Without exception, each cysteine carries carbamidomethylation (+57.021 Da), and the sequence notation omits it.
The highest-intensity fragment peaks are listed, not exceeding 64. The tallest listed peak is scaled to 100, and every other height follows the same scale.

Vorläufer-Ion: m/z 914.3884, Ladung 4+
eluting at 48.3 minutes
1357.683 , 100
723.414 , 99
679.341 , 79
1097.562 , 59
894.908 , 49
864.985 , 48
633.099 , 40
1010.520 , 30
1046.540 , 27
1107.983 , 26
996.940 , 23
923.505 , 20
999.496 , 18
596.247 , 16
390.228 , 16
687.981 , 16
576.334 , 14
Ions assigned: 390.23: y4 | 723.41: y7 +PHV | 923.51: y9 +AE | 1010.52: y10 +S | 1097.56: y11 +S | 1357.68: y13 +PY | 679.34: y13++ | 894.91: y18++ | 996.94: y20++ +GF
Potential peptides:
1. QGSGSS(ph)QPM(ox)EVQEGYGFGSGDDPYSSAEPHVSGVK via the M+1 peak | 20%
2. QGSGS(ph)SQPM(ox)EVQEGYGFGSGDDPYSSAEPHVSGVK via the M+1 peak | 20%
3. QGS(ph)GSSQPM(ox)EVQEGYGFGSGDDPYSSAEPHVSGVK via the M+1 peak | 15%
4. something unlisted | 45%
The site of the modification is ambiguous.

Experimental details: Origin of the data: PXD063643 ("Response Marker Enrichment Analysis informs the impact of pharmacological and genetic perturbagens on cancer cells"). Sample origin: Homo sapiens. Sample details: strain: HL-60; material: acute myeloid leukaemia cell line cells; health: acute myeloid leukaemia; treatment: cytarabine; dose: 2 µM; time: 6 h; extract: phosphopeptide enrichment (TiO2). The proteins were cleaved with trypsin. Instrument = Q Exactive.